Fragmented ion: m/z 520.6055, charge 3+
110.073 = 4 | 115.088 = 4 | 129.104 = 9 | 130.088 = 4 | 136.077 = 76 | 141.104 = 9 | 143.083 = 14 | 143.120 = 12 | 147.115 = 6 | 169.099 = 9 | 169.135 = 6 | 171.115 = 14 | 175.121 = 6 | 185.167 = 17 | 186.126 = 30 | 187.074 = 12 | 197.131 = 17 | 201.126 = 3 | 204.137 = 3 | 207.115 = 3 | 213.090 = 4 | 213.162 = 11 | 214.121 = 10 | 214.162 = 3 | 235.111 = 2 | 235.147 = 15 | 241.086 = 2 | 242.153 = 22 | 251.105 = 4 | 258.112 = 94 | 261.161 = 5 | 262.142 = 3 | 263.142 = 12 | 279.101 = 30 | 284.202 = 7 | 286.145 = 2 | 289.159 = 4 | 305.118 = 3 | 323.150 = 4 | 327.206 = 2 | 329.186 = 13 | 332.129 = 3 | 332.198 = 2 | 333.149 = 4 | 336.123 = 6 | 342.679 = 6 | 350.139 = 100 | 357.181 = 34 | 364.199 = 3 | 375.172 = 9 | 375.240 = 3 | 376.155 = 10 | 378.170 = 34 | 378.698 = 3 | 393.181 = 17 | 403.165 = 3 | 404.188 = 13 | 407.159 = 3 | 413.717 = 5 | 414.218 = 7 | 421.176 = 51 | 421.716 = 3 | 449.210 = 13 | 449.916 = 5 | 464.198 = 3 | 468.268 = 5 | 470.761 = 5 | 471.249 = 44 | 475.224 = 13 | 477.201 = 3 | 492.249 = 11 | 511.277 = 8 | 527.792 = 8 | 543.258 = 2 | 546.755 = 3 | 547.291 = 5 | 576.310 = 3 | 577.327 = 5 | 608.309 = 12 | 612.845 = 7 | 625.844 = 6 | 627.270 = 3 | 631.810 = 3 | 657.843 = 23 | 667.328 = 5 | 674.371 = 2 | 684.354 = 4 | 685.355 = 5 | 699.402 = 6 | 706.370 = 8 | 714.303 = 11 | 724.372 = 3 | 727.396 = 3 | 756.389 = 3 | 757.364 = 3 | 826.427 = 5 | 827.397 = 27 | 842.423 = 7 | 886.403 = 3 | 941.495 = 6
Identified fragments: 147.12 = y1, 207.12 = y3++, 727.40 = y6, 364.20 = y6++, 842.42 = y7, 421.72 = y7++, 941.50 = y8, 471.25 = y8++, 527.79 = y9++, 577.33 = y10++, 612.85 = y11++, 336.12 = b3, 407.16 = b4, 129.10 = y1-H2O, 130.09 = y1-NH3, 110.07 = imm. H, 136.08 = imm. Y
Call: DGYAVIVN[+0.9840]GRTEHK (90%)
Modifications: deamidation on N8; Formula: C67H106N20O23; Theoretical neutral mass: 1558.7740 Da; Precursor mass error: +13.3 ppm; Matched intensity: 17%; Cleavages seen: 8 of 13; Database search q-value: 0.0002

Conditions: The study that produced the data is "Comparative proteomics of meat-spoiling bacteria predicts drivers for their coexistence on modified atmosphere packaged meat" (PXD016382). Sample details: material: bacterial cells; medium: meat simulation medium; time: exponential growth phase. Proteins were cut into peptides with trypsin. Run on Q Exactive HF-X, fragmented with HCD.